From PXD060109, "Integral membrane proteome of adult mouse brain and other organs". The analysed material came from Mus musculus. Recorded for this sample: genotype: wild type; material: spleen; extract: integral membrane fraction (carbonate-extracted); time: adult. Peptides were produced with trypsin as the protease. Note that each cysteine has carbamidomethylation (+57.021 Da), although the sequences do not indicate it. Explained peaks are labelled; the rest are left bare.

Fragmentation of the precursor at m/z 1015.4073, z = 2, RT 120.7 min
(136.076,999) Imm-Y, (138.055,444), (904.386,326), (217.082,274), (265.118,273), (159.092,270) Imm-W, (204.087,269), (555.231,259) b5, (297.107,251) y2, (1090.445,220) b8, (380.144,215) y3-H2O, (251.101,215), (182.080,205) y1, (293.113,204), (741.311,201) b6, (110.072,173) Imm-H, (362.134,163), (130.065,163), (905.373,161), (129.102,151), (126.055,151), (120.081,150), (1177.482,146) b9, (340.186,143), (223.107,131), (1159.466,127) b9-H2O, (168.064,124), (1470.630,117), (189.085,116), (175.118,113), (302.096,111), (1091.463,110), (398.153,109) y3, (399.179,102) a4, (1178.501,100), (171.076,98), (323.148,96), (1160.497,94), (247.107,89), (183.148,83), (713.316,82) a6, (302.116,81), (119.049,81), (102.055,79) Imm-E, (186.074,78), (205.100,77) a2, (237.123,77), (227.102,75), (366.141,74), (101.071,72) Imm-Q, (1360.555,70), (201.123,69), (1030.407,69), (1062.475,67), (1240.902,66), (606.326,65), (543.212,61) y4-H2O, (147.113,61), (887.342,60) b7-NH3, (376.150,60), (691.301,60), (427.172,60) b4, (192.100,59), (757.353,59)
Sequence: TMGHQWYWSYEYTDY
ID confidence: 99%
Next best: nothing close
Formula: C96H116N20O28S; Monoisotopic mass: 2028.7989 Da; Precursor error: +0.6 ppm; Intensity explained: 40%; Cleavages seen: 8 of 14; Peptide ends: one end was not made by the enzyme